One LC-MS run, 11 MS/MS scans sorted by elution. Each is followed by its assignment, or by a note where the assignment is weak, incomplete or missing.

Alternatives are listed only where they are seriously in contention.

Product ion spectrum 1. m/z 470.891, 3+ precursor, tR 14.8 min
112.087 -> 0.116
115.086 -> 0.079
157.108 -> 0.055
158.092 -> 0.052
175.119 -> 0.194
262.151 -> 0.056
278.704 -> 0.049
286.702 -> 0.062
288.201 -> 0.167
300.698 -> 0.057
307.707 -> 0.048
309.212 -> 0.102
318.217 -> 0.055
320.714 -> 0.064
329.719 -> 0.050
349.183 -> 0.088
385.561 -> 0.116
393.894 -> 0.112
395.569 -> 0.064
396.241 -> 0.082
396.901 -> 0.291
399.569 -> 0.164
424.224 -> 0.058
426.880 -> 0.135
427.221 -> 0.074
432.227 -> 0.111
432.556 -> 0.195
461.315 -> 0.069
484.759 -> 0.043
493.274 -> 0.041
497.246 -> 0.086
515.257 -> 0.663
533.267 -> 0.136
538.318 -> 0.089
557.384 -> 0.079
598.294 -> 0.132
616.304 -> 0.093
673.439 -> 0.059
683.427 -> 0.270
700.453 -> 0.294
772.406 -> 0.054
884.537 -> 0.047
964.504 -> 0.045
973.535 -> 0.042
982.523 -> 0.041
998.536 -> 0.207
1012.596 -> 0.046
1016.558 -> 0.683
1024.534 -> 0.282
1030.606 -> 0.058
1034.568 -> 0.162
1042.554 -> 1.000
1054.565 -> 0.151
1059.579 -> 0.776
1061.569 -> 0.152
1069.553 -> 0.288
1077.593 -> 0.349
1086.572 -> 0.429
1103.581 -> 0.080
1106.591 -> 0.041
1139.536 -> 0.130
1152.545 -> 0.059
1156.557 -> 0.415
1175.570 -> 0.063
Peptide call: [TMTpro]-RRT[Phospho]PS[Phospho]SSR, fairly confident; alternatively [TMTpro]-RRT[Phospho]PSS[Phospho]SR, doubtful
Fragment ions for the first candidate:
112.09  imm. R-NH3
157.11  y1-H2O
158.09  y1-NH3
175.12  y1
262.15  y2
300.70  b2-NH3++
309.21  b2++
349.18  y3
461.32  b1
515.26  y5-H3PO4
700.45  b3-H3PO4
964.50  b5-H3PO4

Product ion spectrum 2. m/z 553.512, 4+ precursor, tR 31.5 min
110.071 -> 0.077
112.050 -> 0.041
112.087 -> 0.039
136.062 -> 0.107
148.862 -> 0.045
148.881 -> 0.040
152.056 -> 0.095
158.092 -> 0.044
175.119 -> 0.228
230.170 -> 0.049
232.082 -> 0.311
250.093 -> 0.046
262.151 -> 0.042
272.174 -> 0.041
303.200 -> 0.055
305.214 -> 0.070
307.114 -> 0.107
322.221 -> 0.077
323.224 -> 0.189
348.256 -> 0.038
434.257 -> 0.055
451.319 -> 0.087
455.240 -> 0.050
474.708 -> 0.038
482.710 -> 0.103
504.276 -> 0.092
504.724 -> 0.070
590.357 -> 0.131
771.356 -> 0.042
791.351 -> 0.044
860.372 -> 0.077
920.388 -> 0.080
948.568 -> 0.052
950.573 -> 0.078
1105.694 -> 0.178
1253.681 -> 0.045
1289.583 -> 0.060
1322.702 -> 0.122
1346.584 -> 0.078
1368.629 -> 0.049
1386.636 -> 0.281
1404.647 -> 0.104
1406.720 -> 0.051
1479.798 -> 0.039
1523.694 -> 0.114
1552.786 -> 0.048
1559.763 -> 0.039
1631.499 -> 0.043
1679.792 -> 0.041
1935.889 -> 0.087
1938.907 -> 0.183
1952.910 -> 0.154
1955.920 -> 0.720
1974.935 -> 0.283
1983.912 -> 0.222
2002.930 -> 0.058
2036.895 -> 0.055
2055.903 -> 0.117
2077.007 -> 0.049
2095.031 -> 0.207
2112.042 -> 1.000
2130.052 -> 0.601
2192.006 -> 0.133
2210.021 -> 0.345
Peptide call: [TMTpro]-ERHPSWRS[Phospho]EETQER, fairly confident; alternatively [TMTpro]-ERHPSWRSEET[Phospho]QER, doubtful
Fragment ions for the first candidate:
110.07  imm. H
112.09  imm. R-NH3
158.09  y1-NH3
175.12  y1
305.21  tag ion
434.26  b1
590.36  b2
791.35  y6
860.37  y7-H3PO4
1253.68  b7
1289.58  y10-H3PO4
1322.70  b8-H3PO4
1386.64  y11-H3PO4
1523.69  y12-H3PO4
1679.79  y13-H3PO4
2036.90  b13

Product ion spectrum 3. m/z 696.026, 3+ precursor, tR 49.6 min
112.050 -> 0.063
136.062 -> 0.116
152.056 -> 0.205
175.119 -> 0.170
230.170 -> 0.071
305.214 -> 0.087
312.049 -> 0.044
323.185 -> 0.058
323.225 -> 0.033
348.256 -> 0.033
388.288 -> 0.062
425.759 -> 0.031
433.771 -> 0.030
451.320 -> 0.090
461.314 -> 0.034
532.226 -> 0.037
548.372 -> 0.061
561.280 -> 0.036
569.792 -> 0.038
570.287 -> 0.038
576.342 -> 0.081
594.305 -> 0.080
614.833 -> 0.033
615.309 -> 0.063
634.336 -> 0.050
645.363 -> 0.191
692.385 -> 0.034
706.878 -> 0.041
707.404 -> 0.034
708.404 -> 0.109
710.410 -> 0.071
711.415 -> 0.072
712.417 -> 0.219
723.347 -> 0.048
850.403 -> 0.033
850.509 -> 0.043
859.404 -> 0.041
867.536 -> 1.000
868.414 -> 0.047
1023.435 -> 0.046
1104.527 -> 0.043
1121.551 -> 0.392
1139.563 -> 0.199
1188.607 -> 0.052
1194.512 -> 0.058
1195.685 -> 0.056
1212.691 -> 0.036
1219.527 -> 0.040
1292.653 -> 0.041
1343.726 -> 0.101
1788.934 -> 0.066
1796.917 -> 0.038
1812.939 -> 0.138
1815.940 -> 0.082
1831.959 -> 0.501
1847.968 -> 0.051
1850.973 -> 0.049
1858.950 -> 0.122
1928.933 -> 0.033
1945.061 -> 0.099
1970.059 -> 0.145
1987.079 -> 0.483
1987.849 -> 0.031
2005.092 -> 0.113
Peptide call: [TMTpro]-RDS[Phospho]PTYDPYK[TMTpro]R, confident
Fragment ions:
175.12  y1
305.21  tag ion
323.19  b3-H3PO4++
425.76  y4-NH3++
461.31  b1
561.28  b7-H3PO4++
576.34  b2
614.83  y7-H2O++
645.36  b3-H3PO4
706.88  y9-H3PO4++
850.51  y4-NH3
867.54  y4
1121.55  b7-H3PO4
1219.53  b7
1343.73  y8

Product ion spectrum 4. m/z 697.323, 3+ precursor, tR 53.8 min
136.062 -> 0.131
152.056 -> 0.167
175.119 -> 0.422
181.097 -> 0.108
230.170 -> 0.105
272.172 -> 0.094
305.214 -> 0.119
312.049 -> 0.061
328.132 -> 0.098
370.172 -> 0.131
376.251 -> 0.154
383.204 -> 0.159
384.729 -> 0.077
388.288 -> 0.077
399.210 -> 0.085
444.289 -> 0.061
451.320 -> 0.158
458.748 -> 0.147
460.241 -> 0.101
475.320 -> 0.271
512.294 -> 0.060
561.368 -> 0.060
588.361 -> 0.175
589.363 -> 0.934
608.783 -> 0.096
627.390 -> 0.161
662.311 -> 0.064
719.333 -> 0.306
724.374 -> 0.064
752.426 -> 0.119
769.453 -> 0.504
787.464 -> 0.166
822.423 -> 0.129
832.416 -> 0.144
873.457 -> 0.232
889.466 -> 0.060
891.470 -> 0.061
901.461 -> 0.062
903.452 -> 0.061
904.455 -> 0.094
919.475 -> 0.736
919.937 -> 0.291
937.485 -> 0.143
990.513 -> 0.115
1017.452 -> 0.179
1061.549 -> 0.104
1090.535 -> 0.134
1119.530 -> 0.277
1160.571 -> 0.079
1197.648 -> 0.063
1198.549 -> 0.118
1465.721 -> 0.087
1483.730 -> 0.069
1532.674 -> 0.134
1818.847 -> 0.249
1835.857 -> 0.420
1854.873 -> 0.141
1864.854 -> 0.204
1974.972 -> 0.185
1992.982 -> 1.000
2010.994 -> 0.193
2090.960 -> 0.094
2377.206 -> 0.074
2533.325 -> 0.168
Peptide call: [TMTpro]-RPS[Phospho]MDSEALGSTSPDR, leaning; alternatively [TMTpro]-RPSMDS[Phospho]EALGSTSPDR, doubtful
Fragment ions for the first candidate:
175.12  y1
305.21  tag ion
370.17  y3-NH3
608.78  y12-H2O++
627.39  b3-H3PO4
662.31  y6
719.33  y7
832.42  y8
873.46  b5-H3PO4
903.45  y9
1119.53  y11
1160.57  b8-H3PO4

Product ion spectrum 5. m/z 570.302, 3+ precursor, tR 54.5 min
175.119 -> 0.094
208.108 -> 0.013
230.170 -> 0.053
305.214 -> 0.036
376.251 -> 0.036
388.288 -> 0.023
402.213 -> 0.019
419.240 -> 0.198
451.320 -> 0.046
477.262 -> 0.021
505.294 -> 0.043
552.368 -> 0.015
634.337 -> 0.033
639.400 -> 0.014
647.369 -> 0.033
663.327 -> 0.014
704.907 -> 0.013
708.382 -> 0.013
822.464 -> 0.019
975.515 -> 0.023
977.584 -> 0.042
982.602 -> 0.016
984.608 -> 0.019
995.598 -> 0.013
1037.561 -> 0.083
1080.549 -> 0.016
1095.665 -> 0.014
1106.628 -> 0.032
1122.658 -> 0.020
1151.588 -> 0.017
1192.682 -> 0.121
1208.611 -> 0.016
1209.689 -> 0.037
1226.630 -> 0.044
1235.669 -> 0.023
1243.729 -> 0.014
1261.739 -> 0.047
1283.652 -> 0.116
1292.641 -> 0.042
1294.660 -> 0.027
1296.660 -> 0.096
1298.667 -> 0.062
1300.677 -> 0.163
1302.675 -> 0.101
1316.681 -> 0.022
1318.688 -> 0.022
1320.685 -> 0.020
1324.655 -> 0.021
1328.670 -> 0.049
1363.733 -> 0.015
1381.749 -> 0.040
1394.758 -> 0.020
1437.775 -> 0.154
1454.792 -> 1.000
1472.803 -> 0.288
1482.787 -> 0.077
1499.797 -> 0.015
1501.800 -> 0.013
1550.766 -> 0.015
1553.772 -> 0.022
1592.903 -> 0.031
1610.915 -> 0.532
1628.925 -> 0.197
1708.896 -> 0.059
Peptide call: [TMTpro]-AEEGK[TMTpro]S[Phospho]PFR, fairly confident
Fragment ions:
175.12  y1
305.21  tag ion
376.25  b1
402.21  y3-NH3
419.24  y3
505.29  b2
634.34  b3
977.58  y6-H3PO4
1106.63  b5-NH3
1192.68  b6-H3PO4
1235.67  y8-H3PO4
1708.90  parent

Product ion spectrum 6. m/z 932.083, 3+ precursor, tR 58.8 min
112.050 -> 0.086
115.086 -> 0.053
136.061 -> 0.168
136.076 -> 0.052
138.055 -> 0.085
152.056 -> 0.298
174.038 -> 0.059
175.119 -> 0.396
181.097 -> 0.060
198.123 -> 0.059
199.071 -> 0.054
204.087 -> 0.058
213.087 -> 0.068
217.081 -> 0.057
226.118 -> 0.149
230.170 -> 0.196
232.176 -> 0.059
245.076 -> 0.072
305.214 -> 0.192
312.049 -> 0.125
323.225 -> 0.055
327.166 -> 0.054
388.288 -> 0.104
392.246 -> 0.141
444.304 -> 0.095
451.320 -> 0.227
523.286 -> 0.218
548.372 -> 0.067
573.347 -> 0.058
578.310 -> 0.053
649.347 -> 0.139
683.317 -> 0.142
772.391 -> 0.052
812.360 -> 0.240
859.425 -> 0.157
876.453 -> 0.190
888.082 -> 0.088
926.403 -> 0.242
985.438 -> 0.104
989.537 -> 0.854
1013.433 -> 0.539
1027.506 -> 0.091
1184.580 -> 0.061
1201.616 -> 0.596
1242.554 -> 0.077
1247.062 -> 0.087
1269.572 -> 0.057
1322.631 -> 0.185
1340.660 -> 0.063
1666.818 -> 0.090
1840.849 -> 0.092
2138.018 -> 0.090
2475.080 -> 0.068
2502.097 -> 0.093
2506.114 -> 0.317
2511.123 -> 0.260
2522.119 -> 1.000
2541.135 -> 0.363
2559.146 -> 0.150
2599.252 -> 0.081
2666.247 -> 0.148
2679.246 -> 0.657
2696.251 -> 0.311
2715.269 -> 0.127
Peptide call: [TMTpro]-SMC[Carbamidomethyl]ENSPQTSS[Phospho]PDLSSEELRR, fairly confident; alternatively [TMTpro]-SMC[Carbamidomethyl]ENSPQTS[Phospho]SPDLSSEELRR, doubtful
Fragment ions for the first candidate:
175.12  y1
198.12  PQ-CO internal
199.07  SE-H2O internal
213.09  PD internal
217.08  SE internal
226.12  PQ internal
305.21  tag ion
327.17  PQT internal
392.25  b1
444.30  y3
523.29  b2
573.35  y4
683.32  b3
772.39  y6-NH3
812.36  b4
859.43  y7-NH3
876.45  y7
926.40  b5
985.44  a6
989.54  y8
1013.43  b6
1184.58  y10-NH3
1201.62  y10

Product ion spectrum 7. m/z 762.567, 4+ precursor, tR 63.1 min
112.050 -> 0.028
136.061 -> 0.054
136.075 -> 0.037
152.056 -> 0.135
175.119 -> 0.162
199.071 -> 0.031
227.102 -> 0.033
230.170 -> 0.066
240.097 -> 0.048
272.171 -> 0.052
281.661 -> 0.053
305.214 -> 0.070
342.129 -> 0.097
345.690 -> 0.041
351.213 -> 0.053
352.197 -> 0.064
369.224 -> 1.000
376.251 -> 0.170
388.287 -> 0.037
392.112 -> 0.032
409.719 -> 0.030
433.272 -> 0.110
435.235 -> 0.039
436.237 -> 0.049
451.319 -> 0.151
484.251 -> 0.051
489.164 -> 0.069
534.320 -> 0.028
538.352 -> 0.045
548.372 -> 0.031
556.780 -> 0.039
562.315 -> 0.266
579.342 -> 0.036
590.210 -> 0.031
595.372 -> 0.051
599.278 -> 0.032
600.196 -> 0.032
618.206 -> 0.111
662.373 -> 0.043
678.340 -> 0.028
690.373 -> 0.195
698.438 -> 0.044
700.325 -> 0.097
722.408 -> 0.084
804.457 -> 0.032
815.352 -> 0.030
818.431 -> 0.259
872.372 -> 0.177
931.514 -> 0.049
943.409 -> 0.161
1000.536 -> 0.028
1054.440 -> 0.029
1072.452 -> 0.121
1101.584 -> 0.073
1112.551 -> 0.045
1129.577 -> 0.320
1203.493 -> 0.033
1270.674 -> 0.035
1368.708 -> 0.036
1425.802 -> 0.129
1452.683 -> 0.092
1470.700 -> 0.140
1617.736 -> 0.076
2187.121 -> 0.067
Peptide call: [TMTpro]-AGEQQLS[Phospho]EPEDM[Oxidation]EMEAGDTDDPPR, confident
Fragment ions:
175.12  y1
227.10  EP internal
272.17  y2
305.21  tag ion
342.13  PED internal
351.21  y3-H2O
352.20  y3-NH3
369.22  y3
376.25  b1
392.11  EDM[Oxidation] internal
433.27  b2
484.25  y4
489.16  PEDM[Oxidation] internal
534.32  a3
562.32  b3
599.28  y5
618.21  PEDM[Oxidation]E internal
690.37  b4
700.33  y6
815.35  y7
818.43  b5
872.37  y8
931.51  b6
943.41  y9
1000.54  b7-H3PO4
1054.44  y10-H2O
1072.45  y10
1129.58  b8-H3PO4
1203.49  y11
1470.70  b11-H3PO4
1617.74  b12-H3PO4

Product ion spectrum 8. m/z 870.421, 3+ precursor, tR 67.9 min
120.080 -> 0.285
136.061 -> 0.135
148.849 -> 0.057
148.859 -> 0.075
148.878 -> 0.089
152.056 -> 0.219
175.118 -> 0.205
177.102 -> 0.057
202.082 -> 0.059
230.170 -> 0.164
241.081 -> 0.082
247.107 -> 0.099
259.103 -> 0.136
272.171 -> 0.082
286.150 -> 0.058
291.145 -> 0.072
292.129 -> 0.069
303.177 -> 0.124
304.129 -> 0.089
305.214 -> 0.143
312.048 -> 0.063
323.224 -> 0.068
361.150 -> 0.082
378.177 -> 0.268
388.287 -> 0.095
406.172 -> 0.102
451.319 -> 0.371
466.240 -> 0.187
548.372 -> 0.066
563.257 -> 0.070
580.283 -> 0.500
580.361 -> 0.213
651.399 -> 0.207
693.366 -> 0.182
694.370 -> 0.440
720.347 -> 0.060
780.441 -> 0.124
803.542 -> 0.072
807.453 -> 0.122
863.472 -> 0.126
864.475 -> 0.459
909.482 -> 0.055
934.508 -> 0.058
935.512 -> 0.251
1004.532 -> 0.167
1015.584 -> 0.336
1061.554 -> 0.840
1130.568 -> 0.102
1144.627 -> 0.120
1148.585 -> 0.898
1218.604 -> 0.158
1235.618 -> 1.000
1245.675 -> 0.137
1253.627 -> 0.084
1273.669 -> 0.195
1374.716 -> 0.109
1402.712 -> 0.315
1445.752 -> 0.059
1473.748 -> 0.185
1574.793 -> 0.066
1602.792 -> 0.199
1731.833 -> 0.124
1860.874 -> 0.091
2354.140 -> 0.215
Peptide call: [TMTpro]-RSLAVS[Phospho]DEEEAEEEAEK[TMTpro], fairly confident
Fragment ions:
305.21  tag ion
451.32  y1
580.36  y2
651.40  y3
780.44  y4
909.48  y5
1015.58  b7-H3PO4
1144.63  b8-H3PO4
1273.67  b9-H3PO4
1402.71  b10-H3PO4
1473.75  b11-H3PO4
1602.79  b12-H3PO4
1731.83  b13-H3PO4
1860.87  b14-H3PO4

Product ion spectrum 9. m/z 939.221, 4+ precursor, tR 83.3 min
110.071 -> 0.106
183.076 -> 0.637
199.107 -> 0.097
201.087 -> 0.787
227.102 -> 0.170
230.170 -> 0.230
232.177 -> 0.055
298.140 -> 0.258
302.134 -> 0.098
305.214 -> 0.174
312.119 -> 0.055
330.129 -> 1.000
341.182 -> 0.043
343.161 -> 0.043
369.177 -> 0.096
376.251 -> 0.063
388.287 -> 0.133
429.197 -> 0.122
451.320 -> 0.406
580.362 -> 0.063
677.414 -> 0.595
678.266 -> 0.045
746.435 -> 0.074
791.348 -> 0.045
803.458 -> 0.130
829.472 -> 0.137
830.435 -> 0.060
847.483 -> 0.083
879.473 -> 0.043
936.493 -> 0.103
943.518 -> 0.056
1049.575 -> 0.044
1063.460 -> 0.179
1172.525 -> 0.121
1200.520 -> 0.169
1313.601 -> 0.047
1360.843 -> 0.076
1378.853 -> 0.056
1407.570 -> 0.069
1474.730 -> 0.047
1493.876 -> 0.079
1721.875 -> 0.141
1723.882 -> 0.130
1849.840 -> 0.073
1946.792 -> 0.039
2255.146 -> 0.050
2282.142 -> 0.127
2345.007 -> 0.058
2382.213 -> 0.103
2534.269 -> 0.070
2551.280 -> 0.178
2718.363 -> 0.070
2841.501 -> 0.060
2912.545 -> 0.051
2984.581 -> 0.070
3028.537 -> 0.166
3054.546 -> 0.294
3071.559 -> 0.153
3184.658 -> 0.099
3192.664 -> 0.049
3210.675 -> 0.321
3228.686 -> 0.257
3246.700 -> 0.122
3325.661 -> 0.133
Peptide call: [Acetyl]-SAEVPEAASAEEQK[TMTpro]EMEDK[TMTpro]VTS[Phospho]PEK[TMTpro], fairly confident
Fragment ions:
183.08  b2-H2O
199.11  PE-CO internal
201.09  b2
227.10  PE internal
298.14  PEA internal
302.13  a3
305.21  tag ion
312.12  b3-H2O
330.13  b3
369.18  PEAA internal
429.20  b4
451.32  y1
580.36  y2
677.41  y3
746.44  y4-H3PO4
847.48  y5-H3PO4
1378.85  y7-H3PO4
1493.88  y8-H3PO4
3028.54  y18
3325.66  y21

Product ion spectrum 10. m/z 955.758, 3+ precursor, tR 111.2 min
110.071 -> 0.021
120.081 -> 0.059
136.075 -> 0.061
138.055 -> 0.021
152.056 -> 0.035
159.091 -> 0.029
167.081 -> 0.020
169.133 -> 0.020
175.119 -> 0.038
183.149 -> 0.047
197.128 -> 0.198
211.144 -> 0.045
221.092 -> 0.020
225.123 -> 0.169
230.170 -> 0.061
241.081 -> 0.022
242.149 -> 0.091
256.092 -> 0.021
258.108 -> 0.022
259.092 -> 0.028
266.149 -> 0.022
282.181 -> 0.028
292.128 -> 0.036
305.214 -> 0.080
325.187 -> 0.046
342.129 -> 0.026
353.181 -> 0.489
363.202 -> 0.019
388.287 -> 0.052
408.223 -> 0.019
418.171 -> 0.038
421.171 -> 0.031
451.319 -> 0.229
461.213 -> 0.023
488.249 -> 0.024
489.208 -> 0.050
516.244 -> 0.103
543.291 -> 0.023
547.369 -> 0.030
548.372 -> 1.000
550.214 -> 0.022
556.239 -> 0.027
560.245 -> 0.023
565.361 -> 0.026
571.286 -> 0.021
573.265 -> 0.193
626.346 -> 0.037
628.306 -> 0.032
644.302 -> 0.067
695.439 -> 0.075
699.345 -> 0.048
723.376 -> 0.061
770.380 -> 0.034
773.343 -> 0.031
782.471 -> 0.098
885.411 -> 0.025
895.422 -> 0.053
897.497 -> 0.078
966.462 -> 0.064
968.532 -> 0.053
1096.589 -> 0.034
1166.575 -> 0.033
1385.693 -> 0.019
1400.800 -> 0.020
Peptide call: [Acetyl]-S[Phospho]LQYGAEETPLAGS[Phospho]YGAADSFPK[TMTpro], tentative; alternatively [Acetyl]-S[Phospho]LQYGAEET[Phospho]PLAGSYGAADSFPK[TMTpro], tentative
Fragment ions for the first candidate:
120.08  imm. F
136.08  imm. Y
183.15  PL-CO internal
211.14  PL internal
221.09  YG internal
225.12  b2-H3PO4
241.08  EE-H2O internal
242.15  LQ internal
258.11  GAE internal
259.09  EE internal
282.18  PLA internal
292.13  QY internal
305.21  tag ion
353.18  b3-H3PO4
421.17  YGAE internal
451.32  y1
516.24  b4-H3PO4
548.37  y2
573.27  b5-H3PO4
644.30  b6-H3PO4
695.44  y3
773.34  b7-H3PO4
782.47  y4
897.50  y5
968.53  y6
1096.59  y8
1385.69  y11-H3PO4

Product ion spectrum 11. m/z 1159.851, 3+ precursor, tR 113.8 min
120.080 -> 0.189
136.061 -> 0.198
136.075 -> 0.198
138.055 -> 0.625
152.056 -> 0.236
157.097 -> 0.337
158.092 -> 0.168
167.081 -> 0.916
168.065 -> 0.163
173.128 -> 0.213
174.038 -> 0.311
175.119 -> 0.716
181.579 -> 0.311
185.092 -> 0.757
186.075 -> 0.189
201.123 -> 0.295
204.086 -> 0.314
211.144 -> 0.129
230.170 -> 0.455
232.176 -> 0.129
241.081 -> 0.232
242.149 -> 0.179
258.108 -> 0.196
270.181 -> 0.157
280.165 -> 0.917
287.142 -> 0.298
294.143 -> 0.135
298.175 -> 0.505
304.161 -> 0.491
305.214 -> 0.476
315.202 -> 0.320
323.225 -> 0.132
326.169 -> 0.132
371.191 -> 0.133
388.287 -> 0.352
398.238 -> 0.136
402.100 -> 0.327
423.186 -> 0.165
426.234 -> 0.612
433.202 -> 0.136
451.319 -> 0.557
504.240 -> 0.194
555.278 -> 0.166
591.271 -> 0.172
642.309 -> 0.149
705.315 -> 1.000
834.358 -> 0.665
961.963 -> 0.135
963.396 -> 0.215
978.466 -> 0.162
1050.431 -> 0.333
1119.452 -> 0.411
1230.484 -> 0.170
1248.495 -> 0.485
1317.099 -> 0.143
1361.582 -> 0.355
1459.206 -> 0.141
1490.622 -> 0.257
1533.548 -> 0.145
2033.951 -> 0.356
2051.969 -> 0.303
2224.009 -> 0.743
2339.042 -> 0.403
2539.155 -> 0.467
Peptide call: [Acetyl]-MLPSLQESLDGDEK[TMTpro]ELES[Phospho]SEEGGSAEER, fairly confident; alternatively [Acetyl]-MLPSLQESLDGDEK[TMTpro]ELESS[Phospho]EEGGSAEER, doubtful
Fragment ions for the first candidate:
158.09  y1-NH3
175.12  y1
280.17  LPS-H2O internal
287.14  b2
298.18  LPS internal
304.16  y2
305.21  tag ion
371.19  LQE internal
426.23  PSLQ internal
433.20  y3
504.24  y4
555.28  PSLQE internal
591.27  y5
642.31  PSLQES internal
705.32  y7
834.36  y8
961.96  y15-H3PO4++
963.40  y9
1050.43  y10
1119.45  y11-H3PO4
1248.50  y12-H3PO4
1361.58  y13-H3PO4
1490.62  y14-H3PO4
2051.97  y16-H3PO4
2224.01  y18-H3PO4
2339.04  y19-H3PO4
2539.16  y21-H3PO4

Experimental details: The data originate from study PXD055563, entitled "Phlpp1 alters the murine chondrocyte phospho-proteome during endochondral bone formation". Source organism: Mus musculus. Sample conditions: material: chondrocytes; extract: phosphopeptide enriched (Fe-NTA); fraction: 07. Digestion of the proteins employed trypsin. Instrument for these spectra: Orbitrap Fusion Lumos.